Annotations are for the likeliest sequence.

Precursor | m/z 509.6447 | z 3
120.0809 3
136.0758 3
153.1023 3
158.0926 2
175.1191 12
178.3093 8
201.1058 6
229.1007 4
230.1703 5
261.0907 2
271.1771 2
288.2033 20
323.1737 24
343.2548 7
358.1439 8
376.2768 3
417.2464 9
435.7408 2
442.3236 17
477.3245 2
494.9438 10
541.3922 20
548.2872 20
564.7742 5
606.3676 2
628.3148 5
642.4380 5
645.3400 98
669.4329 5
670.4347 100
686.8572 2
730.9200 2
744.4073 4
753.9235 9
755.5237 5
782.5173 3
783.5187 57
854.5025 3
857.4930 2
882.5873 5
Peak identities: 670.4347 b_4 | 645.3400 y_5 | 783.5187 b_5 | 323.1737 y_5^2 | 541.3922 b_3 | 548.2872 y_4 | 288.2033 y_2 | 442.3236 b_2 | 175.1191 y_1 | 417.2464 y_3 | 358.1439 int PME | 343.2548 b_1 | 201.1058 int PM-28 | 642.4380 a_4 | 755.5237 a_5 | 882.5873 b_6 | 628.3148 y_5-17 | 230.1703 cleaved tag | 744.4073 y_6 | 229.1007 int PM | 857.4930 y_7 | 261.0907 int ME | 271.1771 y_2-17 | 158.0926 y_1-17
Plausible peptides:
1) (+229.16)-LVVELVPMEIR | near certain, 99%
Theoretical neutral mass: 1525.9105 Da
Precursor mass error: +1.2 ppm
Matched intensity: 87%
Measured neutral mass: 1525.912 Da

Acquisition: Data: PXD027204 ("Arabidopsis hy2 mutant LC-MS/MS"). The sample analysed here came from Arabidopsis thaliana. Seedlings lysed in urea/SDS buffer, FASP digestion, TMT6 labelling, offline pre-fractionation on Ultimate 3000, nano-LC-MS/MS on Orbitrap Fusion Lumos with EASY-nLC; Proteome Discoverer 2.1 and Scaffold Q+. The sample: strain: Col-4; material: seedlings; genotype: wild type; medium: half-strength Murashige and Skoog, 1% sucrose, agar; fraction: 5. Enzyme: trypsin. Precursors were fragmented using HCD; instrument: Orbitrap Fusion Lumos.